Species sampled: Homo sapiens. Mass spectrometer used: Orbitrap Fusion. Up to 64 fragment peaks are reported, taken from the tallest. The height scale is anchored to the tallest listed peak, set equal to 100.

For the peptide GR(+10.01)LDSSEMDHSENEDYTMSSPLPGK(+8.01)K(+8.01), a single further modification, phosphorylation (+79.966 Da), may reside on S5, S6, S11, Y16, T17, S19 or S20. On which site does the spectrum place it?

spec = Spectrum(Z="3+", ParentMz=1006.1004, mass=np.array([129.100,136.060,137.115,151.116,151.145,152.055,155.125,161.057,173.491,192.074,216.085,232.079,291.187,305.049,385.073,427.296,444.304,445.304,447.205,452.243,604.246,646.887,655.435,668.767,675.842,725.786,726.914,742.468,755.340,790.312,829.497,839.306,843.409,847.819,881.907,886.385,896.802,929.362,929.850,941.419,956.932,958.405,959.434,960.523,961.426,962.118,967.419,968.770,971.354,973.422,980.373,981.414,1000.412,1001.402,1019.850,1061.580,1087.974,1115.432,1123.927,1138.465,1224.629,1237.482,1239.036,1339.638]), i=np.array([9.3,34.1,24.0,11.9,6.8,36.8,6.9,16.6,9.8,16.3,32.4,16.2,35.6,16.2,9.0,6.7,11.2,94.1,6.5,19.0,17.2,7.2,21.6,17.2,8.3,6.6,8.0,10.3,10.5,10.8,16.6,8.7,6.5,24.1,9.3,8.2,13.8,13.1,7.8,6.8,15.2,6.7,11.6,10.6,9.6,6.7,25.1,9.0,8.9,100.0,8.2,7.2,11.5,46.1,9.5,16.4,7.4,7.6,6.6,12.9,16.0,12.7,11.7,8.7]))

The modification is located at S11, i.e. GR(+10.01)LDSSEMDHS(+79.97)ENEDYTMSSPLPGK(+8.01)K(+8.01). Placement on S11 fits b7 at 755.340, b9 at 1001.402 and b10 at 1138.465; placement on S6 does not. Putting the modification on S11 matches b15²⁺ at 896.802, y11 at 1224.629 and y12 at 1339.638; putting it on Y16 does not. What is seen for b7 at 755.340, b9 at 1001.402 and b10 at 1138.465 fits S11 and does not fit S5.

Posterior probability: 99%
Ion assignments:
* 973.42 = prec-H3PO4³⁺
* 445.30 = y4
* 1001.40 = b9
* 291.19 = internal PGK(+8.01)
* 847.82 = b15-H3PO4²⁺
* 137.12 = y1-H2O
* 655.44 = y6
* 452.24 = b4
* 604.25 = b11-H3PO4²⁺
* 668.77 = b12-H3PO4²⁺
* 829.50 = y8
* 1061.58 = y10
* 1224.63 = y11
* 896.80 = b15²⁺
* 929.36 = b16-H3PO4²⁺
* 1138.47 = b10
* 1237.48 = b22-H3PO4²⁺
* 959.43 = y17-H3PO4²⁺
* 1000.41 = prec-NH3³⁺
* 790.31 = b14-H3PO4²⁺
* 960.52 = y9
* 755.34 = b7
* 742.47 = y7
* 1019.85 = b17-H2O²⁺
* 1339.64 = y12
* 839.31 = b14²⁺
* 886.39 = b8
* 929.85 = b16-H3PO4²⁺ M+1
* 155.13 = y1
* 427.30 = y4-H2O
* 725.79 = b13-H3PO4²⁺